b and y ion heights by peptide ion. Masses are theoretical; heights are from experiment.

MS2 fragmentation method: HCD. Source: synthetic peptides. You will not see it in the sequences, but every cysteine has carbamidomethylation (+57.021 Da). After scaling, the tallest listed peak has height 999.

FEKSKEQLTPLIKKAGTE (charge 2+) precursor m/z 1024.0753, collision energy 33
148.060; 47 <y1>
277.118; 234 <b2>
377.167; 36 <y4>
405.213; 169 <b3>
492.245; 400 <b4>
505.262; 999 <y5>
546.290; 46 <b9^2>
594.817; 66 <b10^2>
620.340; 204 <b5>
633.357; 840 <y6>
707.901; 37 <b12^2>
714.409; 130 <y13^2>
746.441; 203 <y7>
749.383; 214 <b6>
771.948; 37 <b13^2>
778.456; 53 <y14^2>
821.972; 103 <y15^2>
835.996; 214 <b14^2>
871.514; 268 <b15^2>
877.441; 173 <b7>
886.020; 251 <y16^2>
900.025; 107 <b16^2>
950.541; 181 <y17^2>
950.549; 181 <b17^2>
956.578; 793 <y9>
990.525; 360 <b8>
1057.625; 298 <y10>
1091.573; 484 <b9>
1170.709; 157 <y11>
1298.768; 141 <y12>
1301.710; 146 <b11>
1414.794; 208 <b12>
1427.810; 173 <y13>
1542.889; 59 <b13>
1555.905; 54 <y14>
1642.937; 97 <y15>

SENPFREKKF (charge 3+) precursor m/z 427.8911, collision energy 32
166.086; 273 <y1>
217.082; 465 <b2>
294.181; 271 <y2>
422.276; 41 <y3>
476.274; 999 <y7^2>
533.296; 564 <y8^2>
597.817; 131 <y9^2>
707.420; 101 <y5>
854.488; 144 <y6>
951.541; 156 <y7>
988.485; 28 <b8>

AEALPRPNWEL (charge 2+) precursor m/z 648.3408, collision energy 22
132.102; 38 <y1>
201.087; 198 <b2>
261.145; 42 <y2>
272.124; 512 <b3>
385.208; 323 <b4>
447.224; 27 <y3>
456.240; 32 <y7^2>
482.261; 9 <b5>
512.782; 31 <y8^2>
518.272; 31 <b9^2>
548.301; 30 <y9^2>
582.793; 300 <b10^2>
612.822; 13 <y10^2>
638.362; 69 <b6>
658.320; 53 <y5>
814.421; 20 <y6>
849.458; 35 <b8>
911.473; 999 <y7>
1024.557; 88 <y8>
1035.537; 162 <b9>
1095.595; 191 <y9>
1164.580; 63 <b10>

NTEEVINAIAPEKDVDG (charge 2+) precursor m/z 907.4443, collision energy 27
191.066; 43 <y2>
216.098; 306 <b2>
290.135; 17 <y3>
345.140; 85 <b3>
405.162; 14 <y4>
474.183; 415 <b4>
533.257; 148 <y5>
573.251; 364 <b5>
662.299; 30 <y6>
686.336; 152 <b6>
759.352; 999 <y7>
762.881; 93 <b14^2>
800.378; 54 <b7>
830.389; 727 <y8>
869.928; 23 <b16^2>
871.416; 295 <b8>
943.473; 215 <y9>
984.500; 133 <b9>
1014.510; 164 <y10>
1055.537; 109 <b10>
1128.553; 366 <y11>
1241.637; 276 <y12>
1340.706; 134 <y13>
1469.748; 85 <y14>
1524.754; 43 <b14>
1598.791; 36 <y15>

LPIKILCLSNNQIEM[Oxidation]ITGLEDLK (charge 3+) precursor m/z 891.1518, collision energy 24
147.113; 178 <y1>
211.144; 113 <b2>
260.197; 295 <y2>
324.228; 90 <b3>
375.224; 236 <y3>
419.765; 29 <b7^2>
444.755; 13 <y8^2>
452.323; 128 <b4>
476.307; 25 <b8^2>
504.266; 353 <y4>
518.273; 93 <y9^2>
565.407; 219 <b5>
576.844; 41 <b10^2>
582.794; 119 <y10^2>
617.350; 113 <y5>
633.866; 262 <b11^2>
639.336; 142 <y11^2>
674.372; 609 <y6>
678.491; 357 <b6>
697.895; 912 <b12^2>
703.366; 88 <y12^2>
754.437; 339 <b13^2>
760.387; 87 <y13^2>
775.420; 999 <y7>
817.409; 41 <y14^2>
818.958; 159 <b14^2>
838.522; 221 <b7>
860.925; 71 <y15^2>
888.504; 388 <y8>
892.476; 261 <b15^2>
949.018; 105 <b16^2>
951.606; 266 <b8>
997.482; 68 <y17^2>
999.542; 59 <b17^2>
1028.052; 23 <b18^2>
1035.539; 339 <y9>
1038.638; 120 <b9>
1084.594; 47 <b19^2>
1152.681; 103 <b10>
1164.582; 905 <y10>
1174.614; 69 <y20^2>
1206.629; 51 <b21^2>
1266.724; 85 <b11>
1277.666; 383 <y11>
1279.682; 70 <y22^2>
1394.782; 88 <b12>
1405.724; 67 <y12>
1507.866; 93 <b13>
1519.767; 29 <y13>

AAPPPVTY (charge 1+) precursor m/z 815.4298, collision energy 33
143.081; 5 <b2>
182.081; 6 <y1>
240.134; 27 <b3>
283.129; 87 <y2>
337.187; 33 <b4>
382.197; 5 <y3>
434.240; 5 <b5>
479.250; 137 <y4>
533.308; 11 <b6>
576.303; 928 <y5>
634.356; 10 <b7>
673.356; 999 <y6>
744.393; 2 <y7>

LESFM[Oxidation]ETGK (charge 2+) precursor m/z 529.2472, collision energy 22
147.113; 9 <y1>
204.134; 25 <y2>
243.134; 604 <b2>
305.182; 25 <y3>
330.166; 50 <b3>
364.668; 4 <y6^2>
408.184; 54 <y7^2>
434.225; 25 <y4>
472.705; 24 <y8^2>
581.260; 49 <y5>
624.270; 3 <b5>
728.328; 77 <y6>
753.312; 5 <b6>
815.360; 999 <y7>
854.360; 7 <b7>
911.382; 6 <b8>
944.403; 135 <y8>

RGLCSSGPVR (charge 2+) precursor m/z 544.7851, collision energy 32
175.119; 999 <y1>
408.195; 69 <b8^2>
428.262; 78 <y4>
602.326; 111 <y6>
661.309; 78 <b6>
718.330; 760 <b7>
762.356; 118 <y7>
875.440; 101 <y8>
914.451; 351 <b9>
932.462; 373 <y9>

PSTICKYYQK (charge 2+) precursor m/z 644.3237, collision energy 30
147.113; 634 <y1>
185.092; 391 <b2>
275.171; 164 <y2>
286.140; 406 <b3>
399.224; 118 <b4>
438.235; 349 <y3>
445.215; 96 <y6^2>
501.758; 151 <y7^2>
571.271; 107 <b9^2>
595.797; 790 <y9^2>
601.298; 435 <y4>
687.349; 131 <b6>
729.393; 136 <y5>
850.413; 189 <b7>
889.424; 999 <y6>
1002.508; 469 <y7>
1013.476; 316 <b8>
1103.555; 473 <y8>
1141.535; 127 <b9>
1190.587; 651 <y9>

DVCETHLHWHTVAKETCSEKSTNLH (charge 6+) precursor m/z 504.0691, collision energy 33
156.077; 999 <y1>
215.103; 67 <b2>
269.161; 52 <y2>
286.145; 8 <y5^2>
350.193; 12 <y6^2>
383.204; 30 <y3>
458.230; 27 <y8^2>
478.561; 11 <y12^3>
484.251; 62 <y4>
502.240; 33 <y13^3>
535.263; 29 <y14^3>
538.245; 44 <y9^2>
568.946; 23 <y15^3>
571.283; 79 <y5>
572.275; 31 <b14^3>
588.769; 38 <y10^2>
614.632; 25 <y16^3>
653.291; 32 <y11^2>
676.658; 12 <y17^3>
699.378; 24 <y6>
702.316; 9 <b17^3>
717.338; 19 <y12^2>
752.857; 36 <y13^2>
802.391; 15 <y14^2>
852.915; 9 <y15^2>
915.453; 10 <y8>
1014.484; 9 <y17^2>

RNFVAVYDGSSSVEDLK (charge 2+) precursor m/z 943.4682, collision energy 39
147.113; 925 <y1>
260.197; 790 <y2>
375.224; 269 <y3>
588.325; 535 <b5>
687.394; 818 <b6>
850.457; 290 <b7>
965.484; 999 <b8>
1283.601; 377 <b12>
1626.740; 432 <b15>